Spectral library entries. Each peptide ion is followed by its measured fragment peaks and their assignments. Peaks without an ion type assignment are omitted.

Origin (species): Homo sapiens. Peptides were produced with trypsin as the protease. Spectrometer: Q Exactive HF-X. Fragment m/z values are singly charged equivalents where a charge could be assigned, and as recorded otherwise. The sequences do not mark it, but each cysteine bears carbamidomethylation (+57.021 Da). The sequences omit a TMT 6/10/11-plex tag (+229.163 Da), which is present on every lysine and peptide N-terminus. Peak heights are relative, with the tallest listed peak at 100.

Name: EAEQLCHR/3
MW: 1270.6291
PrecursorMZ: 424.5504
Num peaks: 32
101.071 24 imm(Q)
102.055 31 imm(E)
110.071 50 imm(H)
112.087 9 imm(R-NH3)
133.043 18 imm(C(cam))
156.593 8 y2 2+
157.108 4 y1-H2O
158.092 14 y1-NH3
175.119 91 y1
228.094 5 y3-NH3 2+
230.170 35 whole tag
236.608 6 y3 2+
294.167 4 y2-H2O
295.151 13 y2-NH3
298.097 18 internal-CH
312.178 40 y2
331.218 20 a1
359.213 66 b1
402.255 22 a2
412.239 5 b2-H2O
430.250 100 b2
455.181 12 y3-NH3
472.208 86 y3
531.298 25 a3
541.281 4 b3-H2O
559.292 91 b3
568.267 3 y4-NH3
585.292 37 y4
659.356 11 a4
687.351 30 b4
696.324 26 y5-NH3
713.350 7 y5
Match probability: 99%

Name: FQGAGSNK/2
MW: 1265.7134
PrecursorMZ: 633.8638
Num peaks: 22
101.071 3 imm(Q)
120.081 1 imm(F)
230.170 46 whole tag
349.244 6 a1
376.275 13 y1
377.238 10 b1
473.293 2 y2-NH3
477.301 1 a2
490.319 2 y2
505.297 8 b2
562.319 4 b3
577.351 2 y3
624.858 1 precursor-H2O 2+
625.352 3 precursor-NH3 2+
690.379 2 b5
705.409 3 y5
762.431 9 y6
777.411 2 b6
873.463 3 y7-NH3
890.491 5 y7
891.450 1 b7
1266.722 100 precursor
Match probability: 99%

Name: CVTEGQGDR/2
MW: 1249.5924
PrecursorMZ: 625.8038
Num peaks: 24
101.071 1 imm(Q)
112.087 5 imm(R-NH3)
133.043 5 imm(C(cam))
158.093 8 y1-NH3
175.119 40 y1
230.170 17 whole tag
273.119 2 y2-NH3
330.141 4 y3-NH3
362.206 4 a1
390.201 9 b1
461.275 3 a2
489.270 6 b2
532.248 9 y5
590.317 5 b3
616.797 1 precursor-H2O 2+
617.291 2 precursor-NH3 2+
691.364 2 a4
719.360 7 b4
762.339 3 y7
776.382 5 b5
861.407 5 y8
904.441 2 b6
1076.494 4 b8
1250.601 100 precursor
Match probability: 99%

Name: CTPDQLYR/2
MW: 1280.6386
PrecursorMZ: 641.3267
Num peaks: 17
101.071 5 imm(Q)
136.076 17 imm(Y)
158.092 9 y1-NH3
175.119 30 y1
230.170 100 whole tag
321.156 12 y2-NH3
362.205 9 a1
390.200 16 b1
463.254 4 a2
491.248 18 b2
579.325 36 y4
703.328 29 b4
791.402 10 y6
831.387 20 b5
892.450 5 y7
944.471 11 b6
1281.645 95 precursor
Match probability: 99%